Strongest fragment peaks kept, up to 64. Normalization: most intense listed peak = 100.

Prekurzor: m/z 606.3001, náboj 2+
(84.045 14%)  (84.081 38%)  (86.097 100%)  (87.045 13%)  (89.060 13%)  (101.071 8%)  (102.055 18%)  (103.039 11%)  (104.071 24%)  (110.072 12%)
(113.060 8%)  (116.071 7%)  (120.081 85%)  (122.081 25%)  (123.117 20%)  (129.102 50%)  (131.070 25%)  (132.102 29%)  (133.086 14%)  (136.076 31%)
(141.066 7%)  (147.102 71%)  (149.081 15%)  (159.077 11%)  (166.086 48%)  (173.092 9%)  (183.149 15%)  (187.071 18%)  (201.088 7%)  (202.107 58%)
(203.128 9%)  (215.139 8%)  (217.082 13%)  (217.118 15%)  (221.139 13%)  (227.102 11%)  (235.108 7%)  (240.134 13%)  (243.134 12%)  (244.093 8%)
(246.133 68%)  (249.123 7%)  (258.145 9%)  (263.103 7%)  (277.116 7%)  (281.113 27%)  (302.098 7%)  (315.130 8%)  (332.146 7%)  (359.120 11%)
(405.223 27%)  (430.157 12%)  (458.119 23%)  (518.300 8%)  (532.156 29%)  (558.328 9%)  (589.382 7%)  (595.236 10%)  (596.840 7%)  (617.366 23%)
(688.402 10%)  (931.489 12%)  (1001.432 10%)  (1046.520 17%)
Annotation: y1 +F = 166.09; y2 +D = 281.11; y6 = 595.24; b2 +KE = 258.15; b4 +FL = 518.30; b5 +V = 617.37; b6 +A = 688.40; b9 +GGE = 931.49; b10 +D = 1046.52; y2-18 = 263.10; b2-18 = 240.13; internal GGE = 244.09; internal GED = 302.10; internal AGGE = 315.13; internal GGED = 359.12; E-18 immonium = 84.05; K-17 immonium = 84.08; L/I immonium = 86.10; E immonium = 102.06; F immonium = 120.08
Peptide: KEFLVAGGEDF (very high, 99%)
Monoisotopic mass: 1210.5870 Da
Bonds covered: 6 of 10
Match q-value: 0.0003
Protein: Serine-threonine kinase receptor-associated protein (STRAP, Q9Y3F4)
Position in protein: 235-245
Taxon: Homo sapiens
Order taken from the database: K1-E2, F3-L4, G7-E9

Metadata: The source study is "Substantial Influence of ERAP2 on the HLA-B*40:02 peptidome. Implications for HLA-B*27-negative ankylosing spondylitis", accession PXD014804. Sampled organism(s): Homo sapiens. Conditions of this sample: strain: HMy2.C1R transfected with HLA-B*40:02; material: B lymphoblastoid cells; extract: HLA class I-bound peptides (W6/32 immunoaffinity, acid elution). Which protease was used? None; the peptides were measured undigested. Measured on Q Exactive (HCD).